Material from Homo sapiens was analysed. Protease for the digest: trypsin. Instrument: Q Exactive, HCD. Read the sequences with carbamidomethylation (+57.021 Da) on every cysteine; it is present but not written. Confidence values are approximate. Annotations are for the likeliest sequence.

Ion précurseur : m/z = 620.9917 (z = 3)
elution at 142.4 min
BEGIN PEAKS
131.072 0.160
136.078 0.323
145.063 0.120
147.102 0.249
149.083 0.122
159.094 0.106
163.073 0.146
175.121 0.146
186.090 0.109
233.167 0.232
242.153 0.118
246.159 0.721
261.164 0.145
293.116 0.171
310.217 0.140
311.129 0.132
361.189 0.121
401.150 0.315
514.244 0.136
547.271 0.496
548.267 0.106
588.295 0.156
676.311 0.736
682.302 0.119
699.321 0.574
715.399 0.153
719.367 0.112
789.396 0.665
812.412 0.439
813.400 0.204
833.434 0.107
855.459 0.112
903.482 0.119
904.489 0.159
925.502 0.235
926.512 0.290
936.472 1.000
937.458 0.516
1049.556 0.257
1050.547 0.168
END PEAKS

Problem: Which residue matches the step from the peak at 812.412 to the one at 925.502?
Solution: Gap of 113.090 observed, consistent with residue mass 113.084 for leucine or isoleucine (L/I).

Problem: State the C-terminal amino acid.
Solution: Arginine [R].

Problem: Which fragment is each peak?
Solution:
| m/z | ion |
|---|---|
| 175.121 | y1 +R |
| 246.159 | y2 +A |
| 361.189 | y3 +D |
| 547.271 | y4 +W |
| 676.311 | y5 +E |
| 789.396 | y6 +L |
| 936.472 | y7 +F |
| 1049.556 | y8 +L |
| 401.150 | b4 |
| 514.244 | b5 +L |
| 699.321 | b7 +GQ |
| 812.412 | b8 +L |
| 925.502 | b9 +L |
| 682.302 | b7-17 |
| 186.090 | int(GQ) |
| 233.167 | int(LF-28) |
| 242.153 | int(QL) |
| 261.164 | int(LF) |
| 159.094 | immonium W |

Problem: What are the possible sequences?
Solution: PMGDLGQLLFLEWDAR
Confidence: very high